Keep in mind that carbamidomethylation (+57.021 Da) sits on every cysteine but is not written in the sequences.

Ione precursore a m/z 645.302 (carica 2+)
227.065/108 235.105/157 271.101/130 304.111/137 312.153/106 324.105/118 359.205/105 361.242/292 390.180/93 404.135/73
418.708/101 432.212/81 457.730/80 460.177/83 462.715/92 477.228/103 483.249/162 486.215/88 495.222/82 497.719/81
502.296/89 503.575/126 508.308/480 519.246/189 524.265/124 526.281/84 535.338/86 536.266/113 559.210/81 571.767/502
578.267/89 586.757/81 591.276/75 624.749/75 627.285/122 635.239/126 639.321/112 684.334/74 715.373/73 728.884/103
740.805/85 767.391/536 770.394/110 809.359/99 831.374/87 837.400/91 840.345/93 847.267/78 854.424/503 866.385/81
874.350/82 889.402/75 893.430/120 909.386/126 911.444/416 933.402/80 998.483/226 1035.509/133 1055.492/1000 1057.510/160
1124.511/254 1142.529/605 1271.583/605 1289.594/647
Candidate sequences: {"FSGSGSGSDFTLK": "99%"}
Modified residues: none; Calculated monoisotopic mass: 1288.5935 Da; Matched intensity: 54%; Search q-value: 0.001; Protein's organism: Rattus norvegicus; Measured neutral mass: 1288.589 Da; Order not shown by the fragments: G7-D9, T11-K13
Interpreted peaks: 235.105 is b2, 361.242 is y3, 418.708 is y8-H2O++, 508.308 is y4, 519.246 is y11-H2O++, 571.767 is y12++, 767.391 is y7, 837.400 is y8-NH3, 854.424 is y8, 893.430 is y9-H2O, 911.444 is y9, 998.483 is y10, 1055.492 is y11, 1124.511 is y12-H2O, 1142.529 is y12, 1289.594 is precursor

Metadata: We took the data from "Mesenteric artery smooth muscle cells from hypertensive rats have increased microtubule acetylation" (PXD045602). The sample was sourced from Rattus norvegicus. Digestion protease: trypsin. Instrument of acquisition: timsTOF Pro. Fragment peaks have been charge-reduced to 1+ wherever their charge could be determined.